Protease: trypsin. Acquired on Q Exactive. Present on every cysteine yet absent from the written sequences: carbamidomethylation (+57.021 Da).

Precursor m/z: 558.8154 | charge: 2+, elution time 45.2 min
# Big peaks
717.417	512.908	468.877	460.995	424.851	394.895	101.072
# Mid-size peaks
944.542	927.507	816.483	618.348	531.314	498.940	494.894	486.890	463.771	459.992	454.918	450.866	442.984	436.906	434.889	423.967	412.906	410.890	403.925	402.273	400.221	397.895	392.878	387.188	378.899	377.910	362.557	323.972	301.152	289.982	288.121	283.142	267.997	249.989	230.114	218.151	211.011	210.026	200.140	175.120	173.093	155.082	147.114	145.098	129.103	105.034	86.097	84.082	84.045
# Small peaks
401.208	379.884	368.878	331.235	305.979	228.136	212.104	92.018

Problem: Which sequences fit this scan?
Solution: ATQVVSEAIAK
Match confidence: 0.99
Runners-up: none

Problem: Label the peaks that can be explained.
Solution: 84.045 imm E-H2O, 84.082 imm K-NH3, 86.097 imm L/I, 101.072 imm Q, 129.103 y1-H2O, 145.098 a2, 147.114 y1, 155.082 b2-H2O, 173.093 b2, 200.140 y2-H2O, 218.151 y2, 283.142 b3-H2O, 288.121 int SEA, 301.152 b3, 331.235 y3, 387.188 int VSEA, 400.221 b4, 402.273 y4, 463.771 y9-H2O^2+, 531.314 y5, 618.348 y6, 717.417 y7, 816.483 y8, 944.542 y9